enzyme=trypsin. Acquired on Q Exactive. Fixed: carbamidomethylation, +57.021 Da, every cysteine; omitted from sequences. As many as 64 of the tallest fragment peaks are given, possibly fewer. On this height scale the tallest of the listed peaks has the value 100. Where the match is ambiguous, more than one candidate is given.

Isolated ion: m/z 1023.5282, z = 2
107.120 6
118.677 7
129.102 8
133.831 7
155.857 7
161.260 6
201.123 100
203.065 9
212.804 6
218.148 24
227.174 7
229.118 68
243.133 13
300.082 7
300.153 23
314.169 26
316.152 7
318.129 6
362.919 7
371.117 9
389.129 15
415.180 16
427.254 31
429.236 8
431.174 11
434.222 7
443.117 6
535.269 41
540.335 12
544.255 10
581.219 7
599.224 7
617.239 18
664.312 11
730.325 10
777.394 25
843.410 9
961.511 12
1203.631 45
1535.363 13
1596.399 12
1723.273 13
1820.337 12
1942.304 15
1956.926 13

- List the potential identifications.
  DLADSDLIIEAILETSEAK (0.99)

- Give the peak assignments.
  201.123,a2
229.118,b2
1203.631,y11
535.269,y5
427.254,internal-IIEA
314.169,internal-IEA
777.394,y7
218.148,y2
300.153,b3
617.239,b6
415.180,b4
389.129,internal-ADSD
243.133,internal-IE
961.511,y9
664.312,y6
431.174,internal-DSDL
730.325,b7
203.065,internal-DS
843.410,b8
129.102,y1-H2O
227.174,internal-LI
599.224,b6-H2O
434.222,y4
318.129,internal-ETS

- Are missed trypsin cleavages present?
  It has none.